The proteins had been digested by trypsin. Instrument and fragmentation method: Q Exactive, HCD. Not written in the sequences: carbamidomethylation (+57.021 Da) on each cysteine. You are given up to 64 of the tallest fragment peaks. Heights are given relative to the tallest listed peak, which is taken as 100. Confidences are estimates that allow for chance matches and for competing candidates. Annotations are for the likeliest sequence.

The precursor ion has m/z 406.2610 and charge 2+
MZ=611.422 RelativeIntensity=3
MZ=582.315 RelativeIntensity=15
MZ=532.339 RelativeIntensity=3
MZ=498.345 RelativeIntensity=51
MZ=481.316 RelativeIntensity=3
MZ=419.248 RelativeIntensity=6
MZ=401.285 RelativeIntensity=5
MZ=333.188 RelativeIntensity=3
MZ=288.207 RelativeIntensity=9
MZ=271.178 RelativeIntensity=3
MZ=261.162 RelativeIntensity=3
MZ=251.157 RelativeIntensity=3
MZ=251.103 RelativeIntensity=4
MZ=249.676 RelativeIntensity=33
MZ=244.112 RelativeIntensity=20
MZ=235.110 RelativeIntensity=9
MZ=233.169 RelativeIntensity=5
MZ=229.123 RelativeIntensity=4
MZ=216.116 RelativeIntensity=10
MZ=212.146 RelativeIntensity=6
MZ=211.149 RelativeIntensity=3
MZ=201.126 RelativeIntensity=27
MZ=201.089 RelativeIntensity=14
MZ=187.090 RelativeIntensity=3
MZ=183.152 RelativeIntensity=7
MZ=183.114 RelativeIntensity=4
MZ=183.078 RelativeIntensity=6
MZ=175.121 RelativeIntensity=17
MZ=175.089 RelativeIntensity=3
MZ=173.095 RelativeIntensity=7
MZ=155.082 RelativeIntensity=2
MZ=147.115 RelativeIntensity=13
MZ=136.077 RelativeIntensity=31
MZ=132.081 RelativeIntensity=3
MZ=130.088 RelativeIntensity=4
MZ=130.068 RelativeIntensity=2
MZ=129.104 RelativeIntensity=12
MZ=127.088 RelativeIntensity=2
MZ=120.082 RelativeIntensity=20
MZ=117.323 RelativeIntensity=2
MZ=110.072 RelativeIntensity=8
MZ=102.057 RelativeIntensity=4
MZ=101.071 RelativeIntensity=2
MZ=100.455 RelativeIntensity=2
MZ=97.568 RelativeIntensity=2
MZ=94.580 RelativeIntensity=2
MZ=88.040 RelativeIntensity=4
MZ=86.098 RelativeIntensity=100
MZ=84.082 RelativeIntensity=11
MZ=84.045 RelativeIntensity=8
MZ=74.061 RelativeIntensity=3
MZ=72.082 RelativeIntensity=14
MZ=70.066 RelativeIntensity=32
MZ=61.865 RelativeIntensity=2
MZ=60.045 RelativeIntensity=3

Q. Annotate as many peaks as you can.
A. 175.121: y1 +R; 288.207: y2 +L; 401.285: y3 +I; 498.345: y4 +P; 249.676: y4 2+; 611.422: y5 +I; 201.089: b2 +EA; 271.178: y2-NH3; 481.316: y4-NH3; 183.078: b2-H2O; 102.057: a1; 173.095: a2; 70.066: imm P; 84.045: imm E-H2O; 86.098: imm L/I

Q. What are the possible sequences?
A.
- EAIPILR: secure

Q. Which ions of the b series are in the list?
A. b2.

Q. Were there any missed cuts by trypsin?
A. Count: 0.

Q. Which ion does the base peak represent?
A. That peak, m/z 86.098, is imm L/I: the immonium ion of leucine or isoleucine.

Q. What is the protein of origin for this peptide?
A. Peptidyl-prolyl cis-trans isomerase FKBP8 (FKBP8, Q14318), residues 324 to 330.